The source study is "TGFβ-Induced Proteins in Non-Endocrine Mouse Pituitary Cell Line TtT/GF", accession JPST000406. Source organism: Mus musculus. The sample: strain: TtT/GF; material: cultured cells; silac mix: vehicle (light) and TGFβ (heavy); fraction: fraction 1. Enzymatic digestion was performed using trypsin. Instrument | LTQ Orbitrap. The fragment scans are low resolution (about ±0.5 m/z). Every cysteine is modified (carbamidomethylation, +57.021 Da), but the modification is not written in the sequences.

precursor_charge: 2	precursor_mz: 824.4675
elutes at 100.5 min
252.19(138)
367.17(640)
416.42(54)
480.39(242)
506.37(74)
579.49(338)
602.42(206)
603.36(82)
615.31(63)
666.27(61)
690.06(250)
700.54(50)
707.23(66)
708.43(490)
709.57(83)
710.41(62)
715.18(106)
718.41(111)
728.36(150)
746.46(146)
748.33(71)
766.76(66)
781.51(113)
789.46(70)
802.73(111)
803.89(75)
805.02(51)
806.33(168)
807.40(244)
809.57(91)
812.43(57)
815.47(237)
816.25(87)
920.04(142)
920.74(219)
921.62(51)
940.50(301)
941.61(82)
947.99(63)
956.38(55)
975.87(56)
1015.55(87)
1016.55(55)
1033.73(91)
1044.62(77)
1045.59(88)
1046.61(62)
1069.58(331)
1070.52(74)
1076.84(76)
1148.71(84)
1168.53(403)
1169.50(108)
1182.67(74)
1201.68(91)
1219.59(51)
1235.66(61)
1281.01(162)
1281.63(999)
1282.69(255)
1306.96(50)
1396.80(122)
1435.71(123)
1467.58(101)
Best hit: VIEASDIVLEVLDAR[Label:13C(6)]
Assignment confidence: confident
Calculated monoisotopic mass: 1646.9186 Da
Error: +1.1 ppm
Bonds covered: 10 of 14
Source protein: Guanine nucleotide-binding protein-like 3 (Gnl3, Q8CI11)
Labelled peaks: 252.19 -> y2, 367.17 -> y3, 480.39 -> y4, 579.49 -> y5, 615.31 -> b6, 708.43 -> y6, 709.57 -> y6 13C, 718.41 -> y13^2, 728.36 -> b7, 815.47 -> parent-18^2, 920.74 -> y8, 921.62 -> y8 13C, 940.50 -> b9, 941.61 -> b9 13C, 1015.55 -> y9-18, 1033.73 -> y9, 1069.58 -> b10, 1070.52 -> b10 13C, 1148.71 -> y10, 1168.53 -> b11, 1169.50 -> b11 13C, 1235.66 -> y11, 1281.63 -> b12, 1282.69 -> b12 13C, 1396.80 -> b13, 1435.71 -> y13